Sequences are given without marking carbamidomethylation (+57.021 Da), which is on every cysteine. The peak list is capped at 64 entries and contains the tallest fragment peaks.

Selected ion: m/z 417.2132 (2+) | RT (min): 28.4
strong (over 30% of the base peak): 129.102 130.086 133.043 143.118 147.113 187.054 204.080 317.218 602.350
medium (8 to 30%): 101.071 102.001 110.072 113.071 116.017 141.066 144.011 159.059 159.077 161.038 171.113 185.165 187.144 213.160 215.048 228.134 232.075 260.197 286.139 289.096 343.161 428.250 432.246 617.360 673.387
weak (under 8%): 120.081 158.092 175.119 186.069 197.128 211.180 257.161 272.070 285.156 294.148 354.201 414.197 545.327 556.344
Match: CAGIDGIK - secure
Mods: only the fixed ones; Calculated mass: 832.4113 Da; Share of listed intensity explained: 60%; Backbone bonds with an ion: 7 of 7; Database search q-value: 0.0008; Order not fixed by the main ion series: none
Peak labels: 147.113 is y1 +K; 260.197 is y2 +I; 317.218 is y3 +G; 432.246 is y4 +D; 545.327 is y5 +I; 602.350 is y6 +G; 673.387 is y7 +A; 232.075 is b2 +CA; 289.096 is b3 +G; 129.102 is y1-H2O; 130.086 is y1-NH3; 133.043 is a1; 204.080 is a2; 143.118 is internal GI-CO; 171.113 is internal GI; 286.139 is internal GID; 343.161 is internal GIDG

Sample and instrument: Sampled organism(s): Synechococcus elongatus PCC 7942 = FACHB-805. Experimental condition: strain: PCC 7942; material: isolated thylakoid membranes; genotype: wild type; medium: BG11; treatment: growth light (40 µmol photons m-2 s-1); time: 14 days. Digestion of the proteins employed trypsin. Source instrument: Q Exactive.